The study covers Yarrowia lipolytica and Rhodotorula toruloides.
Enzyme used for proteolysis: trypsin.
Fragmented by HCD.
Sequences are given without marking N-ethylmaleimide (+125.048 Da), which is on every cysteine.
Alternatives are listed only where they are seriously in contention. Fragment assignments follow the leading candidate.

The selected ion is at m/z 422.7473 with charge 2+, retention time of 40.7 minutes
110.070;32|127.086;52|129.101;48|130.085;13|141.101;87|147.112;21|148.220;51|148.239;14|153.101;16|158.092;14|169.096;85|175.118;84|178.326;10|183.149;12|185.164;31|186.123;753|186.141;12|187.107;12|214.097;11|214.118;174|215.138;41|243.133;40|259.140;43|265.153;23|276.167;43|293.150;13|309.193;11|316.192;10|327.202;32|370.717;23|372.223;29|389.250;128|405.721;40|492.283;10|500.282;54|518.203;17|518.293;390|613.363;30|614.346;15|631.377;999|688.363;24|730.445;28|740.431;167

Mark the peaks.
175.118: y1 +R
276.167: y2 +T
389.250: y3 +L
518.293: y4 +E
631.377: y5 +I
316.192: y5²⁺
730.445: y6 +V
214.118: b2 +NV
327.202: b3 +I
158.092: y1-NH3
259.140: y2-NH3
372.223: y3-NH3
500.282: y4-H2O
613.363: y5-H2O
614.346: y5-NH3
309.193: b3-H2O
186.123: a2
215.138: internal LT
243.133: internal IE

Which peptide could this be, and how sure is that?
NVIELTR (0.99)

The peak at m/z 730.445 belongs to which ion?
m/z 730.445, ion y6, the last 6 residues (VIELTR), charge 1+.

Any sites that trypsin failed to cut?
Missed cleavages: none.